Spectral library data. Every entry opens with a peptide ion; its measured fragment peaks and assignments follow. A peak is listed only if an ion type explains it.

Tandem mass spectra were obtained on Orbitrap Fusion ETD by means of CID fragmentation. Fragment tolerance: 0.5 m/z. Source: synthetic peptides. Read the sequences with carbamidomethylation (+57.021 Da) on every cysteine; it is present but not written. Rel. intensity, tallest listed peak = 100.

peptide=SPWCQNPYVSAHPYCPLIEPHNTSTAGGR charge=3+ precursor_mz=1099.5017
499.33 7 y10++
649.43 4 y7
659.35 5 b5
714.36 5 b12++
725.51 10 y14++
755.27 4 b6-H2O
756.27 7 b6-NH3
763.47 9 y8
773.29 13 b6
805.55 5 y15++
924.56 8 b15++
935.62 55 y17++
976.38 12 y26+++
997.44 69 y10
998.46 22 y10 13C
1003.88 9 y18++
1029.62 8 b17++
1038.37 66 y27+++
1070.74 11 y28+++
1082.85 32 y20++
1086.03 10 b18++
1108.52 5 y11-H2O
1126.49 32 y11
1127.50 13 y11 13C
1132.64 23 y21++
1150.72 23 b19++
1214.21 5 y22++
1239.61 10 y12
1240.71 6 y12 13C
1262.77 100 y23++
1267.71 5 b21++
1290.60 5 b11
1319.87 41 y24++
1324.76 4 b22++
1375.31 24 b23++
1383.86 20 y25++
1427.58 24 b12
1428.58 14 b12 13C
1449.69 21 y14
1450.74 10 y14 13C
1463.92 30 y26++
1556.86 15 y27++
1609.70 5 y15
1869.79 8 y17
1870.83 10 y17 13C
Match confidence: 99%